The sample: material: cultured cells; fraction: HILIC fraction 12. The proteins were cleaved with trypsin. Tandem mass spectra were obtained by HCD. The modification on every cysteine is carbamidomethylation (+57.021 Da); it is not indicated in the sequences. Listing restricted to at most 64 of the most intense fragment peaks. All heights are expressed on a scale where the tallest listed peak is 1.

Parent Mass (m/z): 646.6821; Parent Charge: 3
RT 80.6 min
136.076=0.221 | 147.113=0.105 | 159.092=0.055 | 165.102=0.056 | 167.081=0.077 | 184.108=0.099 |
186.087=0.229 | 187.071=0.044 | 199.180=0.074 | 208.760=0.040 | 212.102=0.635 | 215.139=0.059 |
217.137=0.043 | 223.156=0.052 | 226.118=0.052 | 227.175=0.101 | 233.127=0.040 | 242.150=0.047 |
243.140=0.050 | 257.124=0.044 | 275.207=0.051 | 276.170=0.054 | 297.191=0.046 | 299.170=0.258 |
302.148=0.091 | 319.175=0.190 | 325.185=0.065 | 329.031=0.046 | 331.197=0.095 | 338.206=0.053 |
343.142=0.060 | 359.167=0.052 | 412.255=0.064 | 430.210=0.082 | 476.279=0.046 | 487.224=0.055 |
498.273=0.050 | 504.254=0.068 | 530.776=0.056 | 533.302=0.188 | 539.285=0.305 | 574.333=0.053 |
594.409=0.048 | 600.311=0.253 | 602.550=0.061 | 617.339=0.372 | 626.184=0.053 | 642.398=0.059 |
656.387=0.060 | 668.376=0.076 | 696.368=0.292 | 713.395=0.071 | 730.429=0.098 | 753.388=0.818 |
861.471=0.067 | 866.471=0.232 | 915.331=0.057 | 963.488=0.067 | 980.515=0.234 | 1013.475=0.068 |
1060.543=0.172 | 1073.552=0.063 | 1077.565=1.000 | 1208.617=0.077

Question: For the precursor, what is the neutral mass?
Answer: Neutral mass = 3 × (m/z − 1.00728) = 1937.024 Da.

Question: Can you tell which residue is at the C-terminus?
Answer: K = lysine.

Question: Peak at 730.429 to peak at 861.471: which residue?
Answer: The residue mass of methionine (M) is 131.040, which matches the gap of 131.042.

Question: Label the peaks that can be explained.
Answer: immonium Y (136.076) | y_1 (147.113) | int. PN-CO (184.108) | int. GQ (186.087) | int. IL-CO (199.180) | int. PN (212.102) | int. IL (227.175) | int. QI (242.150) | y_2 (275.207) | int. GQI (299.170) | b_2-NH3 (302.148) | b_2 (319.175) | int. PNI (325.185) | int. MPN (343.142) | b_3-NH3 (359.167) | int. GQIL (412.255) | y_4 (476.279) | b_4-NH3 (487.224) | b_4 (504.254) | y_10-NH3^2 (530.776) | y_5 (533.302) | y_10^2 (539.285) | b_5-NH3 (600.311) | b_5 (617.339) | y_6 (696.368) | b_6-NH3 (713.395) | b_6 (730.429) | y_7 (753.388) | b_7 (861.471) | y_8 (866.471) | y_9-NH3 (963.488) | y_9 (980.515) | y_10-NH3 (1060.543) | y_10 (1077.565) | y_11 (1208.617)

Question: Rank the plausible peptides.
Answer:
* [Carbamyl]-FKGQILMPNIGYGSNKK	near certain, 99%

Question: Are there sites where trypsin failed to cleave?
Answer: After K2 and K16; 2 in total.

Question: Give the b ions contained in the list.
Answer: b2, b4, b5, b6 and b7.

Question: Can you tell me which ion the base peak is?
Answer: Ion y_10 is the peak at m/z 1077.565: the last 10 residues (PNIGYGSNKK), charge 1+.

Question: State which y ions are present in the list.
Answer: y1, y2, y4, y5, y6, y7, y8, y9, y10 and y11.